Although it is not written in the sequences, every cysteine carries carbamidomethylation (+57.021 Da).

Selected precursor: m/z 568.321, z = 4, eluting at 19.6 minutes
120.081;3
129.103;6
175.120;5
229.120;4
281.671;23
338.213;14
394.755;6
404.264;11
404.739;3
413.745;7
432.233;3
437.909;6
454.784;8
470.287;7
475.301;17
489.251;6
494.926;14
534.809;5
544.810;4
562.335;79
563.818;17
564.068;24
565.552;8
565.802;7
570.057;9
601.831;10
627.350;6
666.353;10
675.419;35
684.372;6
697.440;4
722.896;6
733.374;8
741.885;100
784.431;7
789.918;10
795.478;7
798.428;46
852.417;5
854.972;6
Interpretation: IGRLEKELENANDLLSATKR
Est. probability: 99%
PTMs: none | Chemical formula: C96H168N30O33 | Theoretical neutral mass: 2269.2390 Da | Backbone bonds with an ion: 13 of 19 | Protein match: Nucleoprotein TPR (TPR, P12270) | Position in protein: 346-365 | Species: Homo sapiens | Measured neutral mass: 2269.255 Da | Residues the ladder does not order: I1-K6, T18-K19
Peak labels: 175.12 is y1 | 229.12 is internal DL | 281.67 is y5++ | 338.21 is y6++ | 394.76 is y7++ | 404.26 is y3 | 404.74 is b7-H2O++ | 413.75 is b7++ | 470.29 is b8++ | 475.30 is y4 | 494.93 is b13+++ | 534.81 is b9++ | 544.81 is y10++ | 562.34 is y5 | 563.82 is precursor-H2O++++ | 564.07 is precursor-NH3++++ | 601.83 is y11++ | 627.35 is b11++ | 666.35 is y12++ | 675.42 is y6 | 684.37 is b12++ | 697.44 is b6 | 722.90 is y13++ | 733.37 is b13-NH3++ | 741.89 is b13++ | 789.92 is b14-NH3++ | 798.43 is b14++ | 854.97 is b15++

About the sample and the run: This sample is of Homo sapiens origin. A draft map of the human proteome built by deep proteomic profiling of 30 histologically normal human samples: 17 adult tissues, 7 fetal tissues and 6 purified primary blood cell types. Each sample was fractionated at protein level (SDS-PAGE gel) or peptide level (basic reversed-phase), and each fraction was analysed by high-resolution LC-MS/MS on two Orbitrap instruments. Conditions of this sample: clinical group: histologically normal; time: fetal; material: ovary; extract: basic reversed-phase peptide fractionation; method: basic reversed-phase fractionation, LTQ Orbitrap Velos; fraction: 20. Protease for the digest: trypsin. For these spectra the fragmentation method was HCD.